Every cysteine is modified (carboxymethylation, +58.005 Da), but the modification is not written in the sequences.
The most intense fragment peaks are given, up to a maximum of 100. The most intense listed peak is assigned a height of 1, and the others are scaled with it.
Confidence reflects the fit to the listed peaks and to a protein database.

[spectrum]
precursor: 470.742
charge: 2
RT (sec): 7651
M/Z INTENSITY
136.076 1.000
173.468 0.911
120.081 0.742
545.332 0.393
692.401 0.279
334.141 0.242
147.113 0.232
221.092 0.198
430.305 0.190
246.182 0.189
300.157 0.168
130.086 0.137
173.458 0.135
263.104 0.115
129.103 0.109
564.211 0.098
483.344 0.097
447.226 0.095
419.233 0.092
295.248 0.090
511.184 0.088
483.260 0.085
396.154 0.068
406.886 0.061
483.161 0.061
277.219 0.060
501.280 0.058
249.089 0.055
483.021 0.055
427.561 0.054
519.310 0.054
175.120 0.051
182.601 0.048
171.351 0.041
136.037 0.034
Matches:
1. (+27.99)-GYFDALVK (highly likely)
Modifications: formylation on the N-terminus; Calculated monoisotopic mass: 939.4702 Da; Protein: BAR/IMD domain-containing adapter protein 2 (BAIAP2, Q9UQB8); Protein positions: 51-58; Protein's organism: Homo sapiens
Fragment assignments: 136.076 = imm Y, 120.081 = imm F, 545.332 = y5, 692.401 = y6, 334.141 = int FDA, 147.113 = y1, 221.092 = a2, 430.305 = y4, 246.182 = y2, 300.157 = int DAL, 130.086 = y1-NH3, 263.104 = int FD, 129.103 = y1-H2O, 564.211 = b5-H2O, 447.226 = int FDAL, 419.233 = y7-H2O^2, 511.184 = b4, 396.154 = b3, 249.089 = b2

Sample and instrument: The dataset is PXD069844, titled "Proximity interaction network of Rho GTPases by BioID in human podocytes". In terms of species, the sample is from Homo sapiens. BioID proximity labelling in immortalized human podocytes with BirA-tagged RhoA, Rac1 and Cdc42 baits. Baits cover wild-type, nucleotide-free and constitutively active forms to map interactors of each nucleotide state. The sample: material: immortalized podocytes, streptavidin pulldown; treatment: BioID bait Rac1; genotype: nucleotide-free mutant. Digestion was done with trypsin. Acquired on Orbitrap Fusion.